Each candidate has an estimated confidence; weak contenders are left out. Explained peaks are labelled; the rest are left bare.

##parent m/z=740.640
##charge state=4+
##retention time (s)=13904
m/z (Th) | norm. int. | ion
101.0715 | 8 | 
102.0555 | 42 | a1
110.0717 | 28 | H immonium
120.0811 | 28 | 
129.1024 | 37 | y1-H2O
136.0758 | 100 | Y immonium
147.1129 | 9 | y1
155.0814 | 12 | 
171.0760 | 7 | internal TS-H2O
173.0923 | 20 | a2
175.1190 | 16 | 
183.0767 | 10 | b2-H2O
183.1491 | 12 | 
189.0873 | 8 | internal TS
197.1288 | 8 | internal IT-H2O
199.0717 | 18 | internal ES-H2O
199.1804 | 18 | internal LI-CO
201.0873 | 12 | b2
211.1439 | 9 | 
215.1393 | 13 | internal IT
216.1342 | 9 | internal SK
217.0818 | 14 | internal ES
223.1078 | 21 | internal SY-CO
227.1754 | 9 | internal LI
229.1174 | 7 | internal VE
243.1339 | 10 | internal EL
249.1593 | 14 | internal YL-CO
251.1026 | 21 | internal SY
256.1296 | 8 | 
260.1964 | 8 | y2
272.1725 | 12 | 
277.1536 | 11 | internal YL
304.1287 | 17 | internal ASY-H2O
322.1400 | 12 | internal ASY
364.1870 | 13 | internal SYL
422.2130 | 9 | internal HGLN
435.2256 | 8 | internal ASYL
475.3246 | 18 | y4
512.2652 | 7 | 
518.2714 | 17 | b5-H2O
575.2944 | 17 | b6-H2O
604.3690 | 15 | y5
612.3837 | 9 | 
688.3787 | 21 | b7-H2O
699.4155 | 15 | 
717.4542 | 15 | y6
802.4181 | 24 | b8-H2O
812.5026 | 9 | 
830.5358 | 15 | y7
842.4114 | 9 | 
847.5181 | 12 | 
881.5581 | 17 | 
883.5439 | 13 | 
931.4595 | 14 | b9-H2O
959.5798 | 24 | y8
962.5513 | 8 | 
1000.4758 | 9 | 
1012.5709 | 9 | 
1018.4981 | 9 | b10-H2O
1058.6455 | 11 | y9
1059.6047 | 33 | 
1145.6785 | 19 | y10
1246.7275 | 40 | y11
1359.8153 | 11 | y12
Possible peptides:
1. EAVVHGLNESEASYLITSVELLESKLK at M+1 | 0.85
2. none of these | 0.15
Modified residues: none
Calculated mass: 2957.5597 Da
Intensity explained: 76%
Cleavages seen: 12 of 26
From protein: Long-chain-fatty-acid--CoA ligase 4 (ACSL4, O60488)
Protein positions: 187-213
Organism: Homo sapiens
Measured neutral mass: 2958.531 Da (M+1 peak)

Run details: Sample from Homo sapiens. The digest was prepared with trypsin. The data were collected using HCD fragmentation.